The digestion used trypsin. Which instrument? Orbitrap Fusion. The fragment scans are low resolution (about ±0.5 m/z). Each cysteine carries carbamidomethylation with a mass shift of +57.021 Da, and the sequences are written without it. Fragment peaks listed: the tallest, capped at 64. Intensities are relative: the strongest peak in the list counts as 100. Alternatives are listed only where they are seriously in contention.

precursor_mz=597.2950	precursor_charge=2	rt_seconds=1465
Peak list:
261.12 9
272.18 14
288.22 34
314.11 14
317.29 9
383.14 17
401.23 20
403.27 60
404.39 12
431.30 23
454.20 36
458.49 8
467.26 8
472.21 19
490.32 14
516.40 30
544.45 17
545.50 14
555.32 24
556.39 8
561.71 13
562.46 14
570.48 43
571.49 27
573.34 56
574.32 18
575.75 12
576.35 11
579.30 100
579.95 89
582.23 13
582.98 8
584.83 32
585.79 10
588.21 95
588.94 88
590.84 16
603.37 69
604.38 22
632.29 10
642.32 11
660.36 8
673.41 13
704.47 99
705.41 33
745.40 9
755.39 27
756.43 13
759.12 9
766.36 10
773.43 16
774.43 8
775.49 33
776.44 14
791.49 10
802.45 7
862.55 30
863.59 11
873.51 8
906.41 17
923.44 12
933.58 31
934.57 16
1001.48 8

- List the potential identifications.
  EMASATSIDLR
ID confidence: 99%

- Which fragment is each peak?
  y2 +LR	288.22
y3 +D	403.27
y4 +I	516.40
y5 +S	603.37
y6 +T	704.47
y7 +A	775.49
y8 +S	862.55
y9 +A	933.58
b2 +EM	261.12
b5 +ASA	490.32
b8 +TSI	791.49
b9 +D	906.41
b3-H2O	314.11
b4-H2O	401.23
b5-H2O	472.21
b6-H2O	573.34
b7-H2O	660.36
b8-H2O	773.43
b10-H2O	1001.48
precursor-H2O 2+	588.21
y3 13C	404.39
b6-H2O 13C	574.32
y5 13C	604.38
y6 13C	705.41
y7 13C	776.44
y8 13C	863.59
y9 13C	934.57

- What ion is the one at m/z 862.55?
  The signal at m/z 862.55 is annotated y8: the last 8 residues (SATSIDLR), charge 1+.